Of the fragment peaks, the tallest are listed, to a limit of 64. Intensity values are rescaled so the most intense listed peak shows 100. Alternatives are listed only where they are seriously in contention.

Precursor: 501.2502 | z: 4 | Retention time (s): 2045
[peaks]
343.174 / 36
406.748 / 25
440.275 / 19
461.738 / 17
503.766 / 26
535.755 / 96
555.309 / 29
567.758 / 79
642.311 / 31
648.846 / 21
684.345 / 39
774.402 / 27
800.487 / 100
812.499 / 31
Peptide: VQDVAELLGM[+15.9949]M[+15.9949]VEDHKR
Confidence: high
Mods: oxidation on M10 and oxidation on M11
Calculated monoisotopic mass: 2000.9659 Da
Matched intensity: 46%
Cleavages seen: 4 of 16
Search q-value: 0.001
Precursor neutral mass: 2000.972 Da
Stretches of unproven order: V1-E6, G9-V12, E13-D14, H15-R17
Marked peaks:
* 535.755 = y9-CH4SO^2
* 567.758 = y9^2
* 684.345 = y5
* 642.311 = b6
* 440.275 = y3

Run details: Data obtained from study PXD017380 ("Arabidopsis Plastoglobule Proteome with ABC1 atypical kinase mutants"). The sample under study is from Arabidopsis thaliana. The sample: strain: Col-0; time: 2.5 weeks growth; medium: soil, 16 hour photoperiod. The peptides come from proteins digested with trypsin. The instrument used was Q Exactive.